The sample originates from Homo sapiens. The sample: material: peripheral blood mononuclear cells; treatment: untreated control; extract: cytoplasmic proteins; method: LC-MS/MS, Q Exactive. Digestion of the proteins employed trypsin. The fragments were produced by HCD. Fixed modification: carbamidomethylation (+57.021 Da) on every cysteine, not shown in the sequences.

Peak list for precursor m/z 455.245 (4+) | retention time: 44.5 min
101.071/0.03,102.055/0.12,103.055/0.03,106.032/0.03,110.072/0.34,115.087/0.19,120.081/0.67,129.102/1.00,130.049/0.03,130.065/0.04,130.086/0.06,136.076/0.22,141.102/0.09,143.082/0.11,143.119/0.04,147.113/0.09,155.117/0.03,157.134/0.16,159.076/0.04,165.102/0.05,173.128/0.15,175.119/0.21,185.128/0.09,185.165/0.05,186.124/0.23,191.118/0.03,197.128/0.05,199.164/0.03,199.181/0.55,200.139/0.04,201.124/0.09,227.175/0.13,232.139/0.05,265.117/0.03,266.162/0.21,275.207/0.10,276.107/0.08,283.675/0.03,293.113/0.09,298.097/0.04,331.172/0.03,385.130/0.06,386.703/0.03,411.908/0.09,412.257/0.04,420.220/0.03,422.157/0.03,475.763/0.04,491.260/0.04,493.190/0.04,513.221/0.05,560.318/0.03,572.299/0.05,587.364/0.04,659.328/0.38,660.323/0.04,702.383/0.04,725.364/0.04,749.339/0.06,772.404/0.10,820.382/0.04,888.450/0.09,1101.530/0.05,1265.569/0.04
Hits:
#1 LLAAGKYEEAISCHKK (prob. 99%)
Elemental formula: C80H132N22O24S | Matched intensity: 49% | Bonds covered: 8 of 15 | Source protein: Nuclear receptor-binding factor 2 (NRBF2, Q96F24) | Protein positions: 21-36
Peak assignments: 129.102 is y1-H2O, 199.181 is a2, 659.328 is y5, 110.072 is immonium H, 136.076 is immonium Y, 227.175 is b2, 102.055 is immonium E, 275.207 is y2, 772.404 is y6, 147.113 is y1, 385.130 is internal SCH, 130.086 is y1-NH3, 572.299 is y4, 1101.530 is y9, 513.221 is internal SCHK, 493.190 is internal YEEA, 725.364 is y12++, 422.157 is internal YEE, 420.220 is internal AGKY, 386.703 is y6++